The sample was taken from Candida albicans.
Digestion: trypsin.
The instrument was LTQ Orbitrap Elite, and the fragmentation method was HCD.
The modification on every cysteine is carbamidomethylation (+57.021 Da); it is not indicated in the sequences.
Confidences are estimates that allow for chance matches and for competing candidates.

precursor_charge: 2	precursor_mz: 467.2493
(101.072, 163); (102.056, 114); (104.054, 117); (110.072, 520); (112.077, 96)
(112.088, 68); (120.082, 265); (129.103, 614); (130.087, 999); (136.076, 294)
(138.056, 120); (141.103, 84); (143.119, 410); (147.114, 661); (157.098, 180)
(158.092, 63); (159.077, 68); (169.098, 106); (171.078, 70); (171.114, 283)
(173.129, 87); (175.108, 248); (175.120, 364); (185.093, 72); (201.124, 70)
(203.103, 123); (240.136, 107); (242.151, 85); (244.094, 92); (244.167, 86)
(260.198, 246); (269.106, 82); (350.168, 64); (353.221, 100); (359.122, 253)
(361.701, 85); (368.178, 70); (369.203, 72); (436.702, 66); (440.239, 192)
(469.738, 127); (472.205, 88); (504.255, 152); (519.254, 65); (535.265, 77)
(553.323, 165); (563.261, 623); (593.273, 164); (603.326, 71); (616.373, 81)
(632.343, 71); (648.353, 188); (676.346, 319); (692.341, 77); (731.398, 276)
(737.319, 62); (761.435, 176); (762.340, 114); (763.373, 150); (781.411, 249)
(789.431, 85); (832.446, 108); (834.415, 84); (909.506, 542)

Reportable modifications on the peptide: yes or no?
None.

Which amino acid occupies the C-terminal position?
Lysine (K).

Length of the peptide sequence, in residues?
Residue count: 8.

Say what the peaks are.
y1+	147.11
y2+	260.20
y5+	616.37
y6+	731.40
y7+	832.45
b2+	203.10
y1-H2O+	129.10
y1-NH3+	130.09
b2-H2O+	185.09
a2+	175.11
int. DDQ	359.12
int. DDQI	472.21
imm Q	101.07

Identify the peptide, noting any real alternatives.
TTDDQILK
Chance of being right: 99%